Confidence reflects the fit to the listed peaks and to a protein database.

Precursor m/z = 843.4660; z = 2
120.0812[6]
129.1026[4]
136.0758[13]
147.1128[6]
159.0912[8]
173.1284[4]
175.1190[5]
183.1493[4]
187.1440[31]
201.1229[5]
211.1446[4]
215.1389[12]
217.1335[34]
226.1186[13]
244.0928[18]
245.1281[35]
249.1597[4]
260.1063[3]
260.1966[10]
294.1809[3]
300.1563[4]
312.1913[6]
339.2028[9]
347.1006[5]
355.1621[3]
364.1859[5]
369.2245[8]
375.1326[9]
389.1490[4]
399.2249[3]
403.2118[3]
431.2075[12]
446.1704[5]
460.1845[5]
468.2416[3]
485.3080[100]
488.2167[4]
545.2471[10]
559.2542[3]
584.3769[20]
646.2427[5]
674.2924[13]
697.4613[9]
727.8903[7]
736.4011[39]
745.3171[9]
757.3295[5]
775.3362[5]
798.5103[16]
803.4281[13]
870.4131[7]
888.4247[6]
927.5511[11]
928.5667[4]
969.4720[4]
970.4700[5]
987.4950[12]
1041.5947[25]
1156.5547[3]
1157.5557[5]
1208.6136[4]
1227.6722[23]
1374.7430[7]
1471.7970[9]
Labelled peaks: 147.11 y1 +K, 260.20 y2 +I, 485.31 y4 +PQ, 584.38 y5 +V, 697.46 y6 +I, 798.51 y7 +T, 927.55 y8 +E, 1041.59 y9 +N, 1227.67 y10 +W, 1374.74 y11 +F, 1471.80 y12 +P, 736.40 y12 2+, 215.14 b2 +TL, 312.19 b3 +P, 888.42 b7, 129.10 y1-H2O, 727.89 y12-NH3 2+, 294.18 b3-H2O, 870.41 b7-H2O, 187.14 a2, 183.15 int LP-CO, 211.14 int LP, 217.13 int PF-CO, 226.12 int PQ, 244.09 int NE, 245.13 int PF, 339.20 int PQI, 431.21 int PFW, 545.25 int PFWN, 674.29 int PFWNE, 775.34 int PFWNET, 120.08 Imm-F, 159.09 Imm-W
Candidate peptides:
- TLPFWNETIVPQIK [near certain, 99%]
Modifications: none
Intensity explained: 76%
Backbone bonds with an ion: 11 of 13
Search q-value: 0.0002
Order not shown by the fragments: T1-L2, P11-Q12

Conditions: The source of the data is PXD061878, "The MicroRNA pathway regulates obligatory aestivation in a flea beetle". The sample was prepared from Psylliodes chrysocephalus. Sample details: material: whole body, adult females (pool of 4). Proteins were digested with trypsin. Instrument = Q Exactive; fragmentation = HCD.